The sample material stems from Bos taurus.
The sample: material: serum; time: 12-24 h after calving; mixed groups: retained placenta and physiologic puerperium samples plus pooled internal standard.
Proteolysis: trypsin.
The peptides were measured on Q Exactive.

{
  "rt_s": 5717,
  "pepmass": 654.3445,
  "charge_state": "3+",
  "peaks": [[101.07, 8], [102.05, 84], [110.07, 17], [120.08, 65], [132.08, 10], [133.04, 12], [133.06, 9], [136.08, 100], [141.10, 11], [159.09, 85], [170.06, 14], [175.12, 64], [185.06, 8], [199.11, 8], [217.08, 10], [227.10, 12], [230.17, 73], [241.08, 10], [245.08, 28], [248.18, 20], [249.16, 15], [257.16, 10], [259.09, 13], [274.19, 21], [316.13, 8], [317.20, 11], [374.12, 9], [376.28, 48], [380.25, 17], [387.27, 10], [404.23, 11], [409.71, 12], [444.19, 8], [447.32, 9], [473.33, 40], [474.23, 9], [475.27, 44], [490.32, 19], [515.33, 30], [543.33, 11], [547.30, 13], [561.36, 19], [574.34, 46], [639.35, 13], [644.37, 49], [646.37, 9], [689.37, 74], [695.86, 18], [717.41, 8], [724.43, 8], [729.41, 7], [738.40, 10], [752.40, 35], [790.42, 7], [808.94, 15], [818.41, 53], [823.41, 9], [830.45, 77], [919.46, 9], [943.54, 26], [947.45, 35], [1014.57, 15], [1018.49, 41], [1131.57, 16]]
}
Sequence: (+229.16)-SSAVDEEALWEQLVR
Conf.: 99%
Elemental formula: C83[13C]4H138N21[15N]O29
Calculated mass: 1960.0105 Da
Peaks accounted for:
| m/z | ion |
|---|---|
| 101.07 | immonium Q |
| 102.05 | immonium E |
| 159.09 | immonium W |
| 175.12 | y1 |
| 217.08 | internal DE-CO |
| 230.17 | whole tag |
| 241.08 | internal EE-H2O |
| 245.08 | internal DE |
| 257.16 | y2-NH3 |
| 259.09 | internal EE |
| 274.19 | y2 |
| 316.13 | internal WE |
| 317.20 | b1 |
| 374.12 | internal DEE |
| 387.27 | y3 |
| 404.23 | b2 |
| 444.19 | internal WEQ |
| 475.27 | b3 |
| 515.33 | y4 |
| 574.34 | b4 |
| 644.37 | y5 |
| 689.37 | b5 |
| 818.41 | b6 |
| 830.45 | y6 |
| 943.54 | y7 |
| 947.45 | b7 |
| 1014.57 | y8 |
| 1018.49 | b8 |
| 1131.57 | b9 |